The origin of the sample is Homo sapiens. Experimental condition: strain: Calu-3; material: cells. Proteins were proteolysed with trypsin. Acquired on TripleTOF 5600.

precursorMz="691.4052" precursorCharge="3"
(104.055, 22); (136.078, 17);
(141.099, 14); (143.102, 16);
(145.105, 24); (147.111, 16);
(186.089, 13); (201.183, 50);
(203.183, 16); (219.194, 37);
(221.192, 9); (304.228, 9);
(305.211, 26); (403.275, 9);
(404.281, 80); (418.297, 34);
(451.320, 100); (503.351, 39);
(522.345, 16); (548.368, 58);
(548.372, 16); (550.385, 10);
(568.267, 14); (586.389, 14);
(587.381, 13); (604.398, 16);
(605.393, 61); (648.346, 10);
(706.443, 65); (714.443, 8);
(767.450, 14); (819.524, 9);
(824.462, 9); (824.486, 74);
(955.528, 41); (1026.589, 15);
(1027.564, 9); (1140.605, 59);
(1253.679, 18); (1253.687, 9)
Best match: [iTRAQ8plex]-VVTYGMANLLTGPK[iTRAQ8plex] (very strong, 99%)
Precursor error: -1.1 ppm
Species: Homo sapiens
Peak annotations:
(104.055, 22) = imm M; (136.078, 17) = imm Y;
(141.099, 14) = ?; (143.102, 16) = ?;
(145.105, 24) = ?; (147.111, 16) = ?;
(186.089, 13) = int AN; (201.183, 50) = ?;
(203.183, 16) = ?; (219.194, 37) = ?;
(221.192, 9) = ?; (304.228, 9) = ?;
(305.211, 26) = intact tag; (403.275, 9) = ?;
(404.281, 80) = b1; (418.297, 34) = ?;
(451.320, 100) = y1; (503.351, 39) = b2;
(522.345, 16) = ?; (548.368, 58) = ?;
(548.372, 16) = y2; (550.385, 10) = ?;
(568.267, 14) = ?; (586.389, 14) = b3-H2O;
(587.381, 13) = y3-H2O; (604.398, 16) = b3;
(605.393, 61) = y3; (648.346, 10) = ?;
(706.443, 65) = y4; (714.443, 8) = ?;
(767.450, 14) = ?; (819.524, 9) = y5;
(824.462, 9) = ?; (824.486, 74) = b5;
(955.528, 41) = b6; (1026.589, 15) = ?;
(1027.564, 9) = ?; (1140.605, 59) = b8;
(1253.679, 18) = ?; (1253.687, 9) = b9